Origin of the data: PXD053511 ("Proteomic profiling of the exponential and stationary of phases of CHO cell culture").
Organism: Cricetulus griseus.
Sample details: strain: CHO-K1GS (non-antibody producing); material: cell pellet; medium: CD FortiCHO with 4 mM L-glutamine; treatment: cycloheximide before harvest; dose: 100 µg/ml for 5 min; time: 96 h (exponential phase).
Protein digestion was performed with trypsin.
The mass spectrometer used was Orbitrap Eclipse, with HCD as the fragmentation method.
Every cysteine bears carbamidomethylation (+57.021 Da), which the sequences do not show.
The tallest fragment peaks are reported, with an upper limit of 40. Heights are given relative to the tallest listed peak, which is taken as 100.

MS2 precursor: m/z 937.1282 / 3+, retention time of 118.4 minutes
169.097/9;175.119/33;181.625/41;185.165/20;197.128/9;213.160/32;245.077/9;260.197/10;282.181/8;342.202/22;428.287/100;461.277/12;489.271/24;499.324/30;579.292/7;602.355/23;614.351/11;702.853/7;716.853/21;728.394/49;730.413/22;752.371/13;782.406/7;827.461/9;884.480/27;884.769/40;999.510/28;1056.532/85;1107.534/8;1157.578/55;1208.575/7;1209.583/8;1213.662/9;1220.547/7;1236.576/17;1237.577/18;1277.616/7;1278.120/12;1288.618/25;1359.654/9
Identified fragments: 260.197 (y2+), 428.287 (y4+), 499.324 (y5+), 614.351 (y6+), 728.394 (y7+), 827.461 (y8+), 884.480 (y9+), 999.510 (y10+), 1056.532 (y11+), 1157.578 (y12+), 579.292 (y12++), 1288.618 (y13+), 1359.654 (y14+), 213.160 (b2+), 342.202 (b3+), 489.271 (b4+), 602.355 (b5+), 730.413 (b6+), 1107.534 (b9+), 1236.576 (b10+), 185.165 (a2+), 461.277 (a4+), 1208.575 (a10+), 169.097 (internal-AP), 245.077 (internal-DE), 282.181 (internal-PAL), 1209.583 (a10+ isotope), 1237.577 (b10+ isotope)
Rank 1: IVEFLQS[+27.9949]FDEITAMTGDGVNDAPALK (prob. 0.85)
Modified residues: formylation on S7
Calculated mass: 2808.3528 Da
Intensity explained: 77%
Cleavages seen: 19 of 25
Residues whose order the peaks leave open: I1-V2, S7-D9, I11-T12, P23-A24, L25-K26